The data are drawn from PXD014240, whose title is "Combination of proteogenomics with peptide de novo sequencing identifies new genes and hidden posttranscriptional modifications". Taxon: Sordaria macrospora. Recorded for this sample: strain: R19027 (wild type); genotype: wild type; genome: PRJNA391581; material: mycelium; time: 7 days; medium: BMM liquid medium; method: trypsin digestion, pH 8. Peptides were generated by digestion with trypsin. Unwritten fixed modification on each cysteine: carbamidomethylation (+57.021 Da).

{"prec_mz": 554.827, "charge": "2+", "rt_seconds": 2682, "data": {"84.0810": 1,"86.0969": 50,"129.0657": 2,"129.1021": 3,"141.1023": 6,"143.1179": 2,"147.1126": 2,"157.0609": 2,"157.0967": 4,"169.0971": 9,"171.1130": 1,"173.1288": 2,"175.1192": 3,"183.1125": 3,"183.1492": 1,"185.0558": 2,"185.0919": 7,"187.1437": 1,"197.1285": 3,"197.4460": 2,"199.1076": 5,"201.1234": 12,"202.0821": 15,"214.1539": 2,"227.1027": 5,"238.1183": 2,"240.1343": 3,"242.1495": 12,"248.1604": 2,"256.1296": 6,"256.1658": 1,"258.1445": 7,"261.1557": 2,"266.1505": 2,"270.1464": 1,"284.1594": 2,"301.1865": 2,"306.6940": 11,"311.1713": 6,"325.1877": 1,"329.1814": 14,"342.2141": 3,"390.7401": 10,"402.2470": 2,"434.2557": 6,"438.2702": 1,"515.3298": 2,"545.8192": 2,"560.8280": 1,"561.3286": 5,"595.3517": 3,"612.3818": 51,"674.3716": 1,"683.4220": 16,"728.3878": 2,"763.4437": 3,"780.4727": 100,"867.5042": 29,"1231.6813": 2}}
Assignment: GAISLHIELR
ID confidence: possible, 50%
Also possible: GASILHIELR (unlikely, 15%)
These differ by one swap of neighbours.
Measured neutral mass: 1107.639 Da
Fragment assignments under the best match: 780.4727 (y6), 86.0969 (immonium L/I), 867.5042 (y7), 329.1814 (b4), 201.1234 (int. IS), 242.1495 (b3), 390.7401 (y6++), 311.1713 (b4-H2O), 434.2557 (y7++), 763.4437 (y6-NH3), 175.1192 (y1), 183.1125 (int. IS-H2O), 214.1539 (a3), 173.1288 (int. IS-CO), 301.1865 (a4), 129.0657 (b2), 545.8192 (p-H2O++)